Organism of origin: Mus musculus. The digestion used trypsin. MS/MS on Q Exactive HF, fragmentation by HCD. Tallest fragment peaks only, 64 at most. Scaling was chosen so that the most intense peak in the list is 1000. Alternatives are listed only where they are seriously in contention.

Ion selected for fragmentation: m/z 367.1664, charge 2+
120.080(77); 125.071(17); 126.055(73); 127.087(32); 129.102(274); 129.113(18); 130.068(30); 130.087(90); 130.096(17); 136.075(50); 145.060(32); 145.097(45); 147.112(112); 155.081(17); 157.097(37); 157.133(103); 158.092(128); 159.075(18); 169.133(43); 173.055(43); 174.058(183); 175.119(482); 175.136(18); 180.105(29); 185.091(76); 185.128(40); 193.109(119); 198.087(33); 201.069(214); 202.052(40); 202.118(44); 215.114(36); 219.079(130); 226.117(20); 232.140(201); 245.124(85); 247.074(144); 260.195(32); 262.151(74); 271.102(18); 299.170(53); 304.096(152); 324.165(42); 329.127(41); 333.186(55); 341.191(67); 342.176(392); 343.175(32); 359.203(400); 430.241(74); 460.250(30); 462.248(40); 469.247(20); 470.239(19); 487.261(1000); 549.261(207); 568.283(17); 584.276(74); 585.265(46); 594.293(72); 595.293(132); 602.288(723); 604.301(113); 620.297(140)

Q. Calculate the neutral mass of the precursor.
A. The m/z less the proton mass (1.00728), all multiplied by 2, is 732.318 Da.

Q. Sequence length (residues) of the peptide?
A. It has 7 residues.

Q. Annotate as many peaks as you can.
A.
- 175.119: y1 +R
- 262.151: y2 +S
- 359.203: y3 +P
- 430.241: y4 +A
- 487.261: y5 +G
- 602.288: y6 +D
- 247.074: b2 +MD
- 304.096: b3 +G
- 158.092: y1-NH3
- 245.124: y2-NH3
- 341.191: y3-H2O
- 342.176: y3-NH3
- 469.247: y5-H2O
- 470.239: y5-NH3
- 584.276: y6-H2O
- 585.265: y6-NH3
- 219.079: a2
- 145.060: int. DG-CO
- 157.097: int. PS-CO
- 173.055: int. DG
- 185.091: int. PS
- 226.117: int. GAP
- 129.113: immonium R

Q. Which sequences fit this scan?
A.
* MDGAPSR [almost certain, 99%]

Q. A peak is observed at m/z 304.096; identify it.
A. The peak at m/z 304.096 is assigned to b3, which represents the first 3 residues (MDG), charge 1+.

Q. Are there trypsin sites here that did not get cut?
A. There are none.

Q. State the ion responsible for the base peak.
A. That peak, m/z 487.261, is y5: the last 5 residues (GAPSR), charge 1+.